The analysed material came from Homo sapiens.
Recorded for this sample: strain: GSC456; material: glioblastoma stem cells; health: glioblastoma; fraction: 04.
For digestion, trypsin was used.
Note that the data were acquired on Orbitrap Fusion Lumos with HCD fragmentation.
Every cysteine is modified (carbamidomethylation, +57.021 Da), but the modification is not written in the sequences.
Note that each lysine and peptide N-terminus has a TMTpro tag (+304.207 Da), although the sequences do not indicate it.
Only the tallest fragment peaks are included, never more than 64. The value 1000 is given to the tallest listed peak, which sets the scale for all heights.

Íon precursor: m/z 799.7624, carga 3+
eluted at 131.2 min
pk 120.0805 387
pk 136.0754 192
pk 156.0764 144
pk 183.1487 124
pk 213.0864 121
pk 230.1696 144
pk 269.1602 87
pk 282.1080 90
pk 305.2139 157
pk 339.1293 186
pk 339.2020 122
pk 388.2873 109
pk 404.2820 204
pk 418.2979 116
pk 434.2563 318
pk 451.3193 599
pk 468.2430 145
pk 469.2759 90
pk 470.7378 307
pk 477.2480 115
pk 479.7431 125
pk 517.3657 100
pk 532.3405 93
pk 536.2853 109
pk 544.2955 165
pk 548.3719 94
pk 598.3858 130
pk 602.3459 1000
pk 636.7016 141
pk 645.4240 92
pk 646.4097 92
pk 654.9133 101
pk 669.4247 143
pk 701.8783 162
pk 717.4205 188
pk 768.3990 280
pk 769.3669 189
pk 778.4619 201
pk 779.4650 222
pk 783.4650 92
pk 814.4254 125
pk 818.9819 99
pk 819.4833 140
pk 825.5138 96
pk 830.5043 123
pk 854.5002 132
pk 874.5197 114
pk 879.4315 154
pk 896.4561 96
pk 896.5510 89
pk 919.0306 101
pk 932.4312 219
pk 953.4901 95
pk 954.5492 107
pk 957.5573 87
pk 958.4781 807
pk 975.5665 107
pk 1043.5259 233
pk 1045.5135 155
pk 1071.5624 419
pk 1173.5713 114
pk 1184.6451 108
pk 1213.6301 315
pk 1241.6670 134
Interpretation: EPAPDSGLLGLFQGQNSLLH 0.99
Molecular formula: C101[13C]7H170N26[15N]2O33; Calculated mass: 2396.2661 Da; Precursor error: -0.3 ppm; Bond coverage: 13 of 19; From protein: Isochorismatase domain-containing protein 2 (ISOC2, Q96AB3); Protein positions: 186-205; Neutral mass: 2396.265 Da
Peak assignments: F immonium = 120.0805; y1 = 156.0764; int PD = 213.0864; y2 = 269.1602; cleaved tag = 305.2139; b1 = 434.2563; y4 = 469.2759; b3 = 602.3459; y7 = 768.3990; b5 = 814.4254; y8-NH3 = 879.4315; y8 = 896.4561; b7 = 958.4781; y9 = 1043.5259; b8 = 1071.5624; b9 = 1184.6451; y11 = 1213.6301; b10 = 1241.6670